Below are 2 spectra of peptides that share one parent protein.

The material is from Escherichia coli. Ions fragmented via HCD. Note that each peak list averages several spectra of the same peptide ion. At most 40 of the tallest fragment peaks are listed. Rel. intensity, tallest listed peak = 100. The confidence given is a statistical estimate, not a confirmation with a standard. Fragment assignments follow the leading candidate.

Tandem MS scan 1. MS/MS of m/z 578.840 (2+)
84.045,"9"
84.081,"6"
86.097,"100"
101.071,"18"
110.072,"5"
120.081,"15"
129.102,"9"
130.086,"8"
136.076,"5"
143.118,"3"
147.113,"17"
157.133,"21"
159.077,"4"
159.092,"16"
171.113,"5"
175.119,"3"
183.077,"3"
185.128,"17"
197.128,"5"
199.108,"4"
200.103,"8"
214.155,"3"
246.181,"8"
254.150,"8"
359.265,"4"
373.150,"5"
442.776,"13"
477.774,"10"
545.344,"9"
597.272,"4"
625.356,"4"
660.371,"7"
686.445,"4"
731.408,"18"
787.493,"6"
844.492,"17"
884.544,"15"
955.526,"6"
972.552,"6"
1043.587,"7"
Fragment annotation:
- y1+ +K, 147.113
- y2+ +V, 246.181
- y3+ +L, 359.265
- y4+ +W, 545.344
- y5+ +D, 660.371
- y6+ +A, 731.408
- y7+ +L, 844.492
- y8+ +Q, 972.552
- y9+ +A, 1043.587
- b2+ +IA, 185.128
- y1-H2O+, 129.102
- y1-NH3+, 130.086
- y8-NH3+, 955.526
- y8-H2O++, 477.774
- a2+, 157.133
- internal AQ, 200.103
- internal ADW, 373.150
- immonium Q-NH3, 84.045
- immonium K-NH3, 84.081
- immonium L/I, 86.097
- immonium Q, 101.071
- immonium W, 159.092
Peptide call: IAQLADWLVK
Confidence: 0.99

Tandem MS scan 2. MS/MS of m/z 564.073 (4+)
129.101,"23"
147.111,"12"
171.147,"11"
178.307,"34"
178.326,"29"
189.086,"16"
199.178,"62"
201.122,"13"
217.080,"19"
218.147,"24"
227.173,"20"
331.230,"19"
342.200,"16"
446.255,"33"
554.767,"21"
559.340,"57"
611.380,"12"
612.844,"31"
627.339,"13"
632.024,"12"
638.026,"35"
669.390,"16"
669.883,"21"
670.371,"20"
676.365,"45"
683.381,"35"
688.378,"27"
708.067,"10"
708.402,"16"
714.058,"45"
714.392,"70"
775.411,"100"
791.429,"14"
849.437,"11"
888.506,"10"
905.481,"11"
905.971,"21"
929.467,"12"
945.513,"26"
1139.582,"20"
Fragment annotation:
- y1+ +K, 147.111
- y2+ +A, 218.147
- y3+ +I, 331.230
- y4+ +D, 446.255
- y5+ +L, 559.340
- y6+ +E, 688.378
- y7+ +S, 775.411
- y8+ +I, 888.506
- y9+ +G, 945.513
- y17+++, 638.026
- y18+++ +D, 676.365
- y19+++ +L, 714.058
- b2+ +IL, 227.173
- b3+ +D, 342.200
- b5+ +IR, 611.380
- b12++, 683.381
- y1-H2O+, 129.101
- y2-NH3+, 201.122
- y6-H2O+, 670.371
- a2+, 199.178
- internal SE-CO, 189.086
- internal SE, 217.080
- y19+++ isotope, 714.392
Peptide call: ILDIRPLKEETGISELDIAK
Confidence: 0.99

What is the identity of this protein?
Glycine dehydrogenase (decarboxylating) (gcvP, P33195).

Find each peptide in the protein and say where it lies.
IAQLADWLVK (549-558), ILDIRPLKEETGISELDIAK (816-835).

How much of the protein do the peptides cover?
3% coverage, from 30 of 957 residues.